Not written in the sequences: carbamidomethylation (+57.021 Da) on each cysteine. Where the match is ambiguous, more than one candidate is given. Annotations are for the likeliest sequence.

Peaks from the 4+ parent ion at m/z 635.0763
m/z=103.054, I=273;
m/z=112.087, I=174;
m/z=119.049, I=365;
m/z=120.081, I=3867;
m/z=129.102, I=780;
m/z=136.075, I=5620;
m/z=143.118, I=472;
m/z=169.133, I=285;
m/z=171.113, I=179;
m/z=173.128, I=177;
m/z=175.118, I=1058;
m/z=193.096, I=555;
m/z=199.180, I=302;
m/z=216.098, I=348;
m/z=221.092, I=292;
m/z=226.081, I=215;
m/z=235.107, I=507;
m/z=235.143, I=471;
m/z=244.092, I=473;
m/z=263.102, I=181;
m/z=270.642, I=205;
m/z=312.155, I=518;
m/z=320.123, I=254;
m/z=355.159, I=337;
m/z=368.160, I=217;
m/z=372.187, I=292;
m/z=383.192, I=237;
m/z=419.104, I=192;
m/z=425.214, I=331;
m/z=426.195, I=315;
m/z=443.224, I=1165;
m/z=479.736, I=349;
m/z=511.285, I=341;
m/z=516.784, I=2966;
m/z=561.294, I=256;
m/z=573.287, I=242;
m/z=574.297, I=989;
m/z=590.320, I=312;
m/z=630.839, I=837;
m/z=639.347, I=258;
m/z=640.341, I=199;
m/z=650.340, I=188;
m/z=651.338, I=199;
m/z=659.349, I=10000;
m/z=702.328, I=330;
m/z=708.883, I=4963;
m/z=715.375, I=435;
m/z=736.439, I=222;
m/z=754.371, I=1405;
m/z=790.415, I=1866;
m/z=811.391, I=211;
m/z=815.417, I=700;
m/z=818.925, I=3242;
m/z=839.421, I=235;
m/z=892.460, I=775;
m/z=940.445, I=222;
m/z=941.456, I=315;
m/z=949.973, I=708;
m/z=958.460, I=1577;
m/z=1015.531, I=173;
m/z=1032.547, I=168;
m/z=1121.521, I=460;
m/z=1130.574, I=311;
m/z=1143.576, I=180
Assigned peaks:
m/z 175.12: y1 +R
m/z 590.32: y4 +QMR
m/z 516.78: y8++
m/z 574.30: y9++ +D
m/z 630.84: y10++ +I
m/z 659.35: y11++ +G
m/z 708.88: y12++ +V
m/z 790.42: y13++ +Y
m/z 818.93: y14++ +G
m/z 892.46: y15++ +F
m/z 949.97: y16++ +D
m/z 244.09: b2 +NE
m/z 372.19: b3 +K
m/z 443.22: b4 +A
m/z 270.64: b5++ +P
m/z 639.35: b6 +V
m/z 754.37: b7 +D
m/z 958.46: b9 +FG
m/z 479.74: b9++
m/z 1121.52: b10 +Y
m/z 573.29: y4-NH3
m/z 702.33: y5-NH3
m/z 815.42: y6-NH3
m/z 1015.53: y8-NH3
m/z 650.34: y11-H2O++
m/z 941.46: y16-NH3++
m/z 226.08: b2-H2O
m/z 355.16: b3-NH3
m/z 425.21: b4-H2O
m/z 426.20: b4-NH3
m/z 940.45: b9-H2O
m/z 216.10: a2
m/z 143.12: GI-CO internal
m/z 171.11: GI internal
m/z 193.10: GY-CO internal
m/z 221.09: GY internal
m/z 235.11: DF-CO internal
m/z 263.10: DF internal
m/z 312.16: PVD internal
m/z 320.12: DFG internal
m/z 368.16: FGY internal
m/z 383.19: APVD internal
m/z 112.09: immonium R-NH3
m/z 120.08: immonium F
m/z 136.08: immonium Y
Putative IDs:
1. NEKAPVDFGYVGIDSILEQMRR - 99%
Mods: none
Calculated mass: 2536.2744 Da
Error: +0.7 ppm
Matched intensity: 90%
From protein: Septin-9 (SEPTIN9, Q9UHD8)
Residues: 269-290
Species: Homo sapiens
Stretches of unproven order: N1-E2, S15-E18, Q19-R21

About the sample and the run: Sample origin: Homo sapiens. Sample conditions: material: cell line; strain: OVCA433. The digesting enzyme was trypsin. Peptides were fragmented with HCD.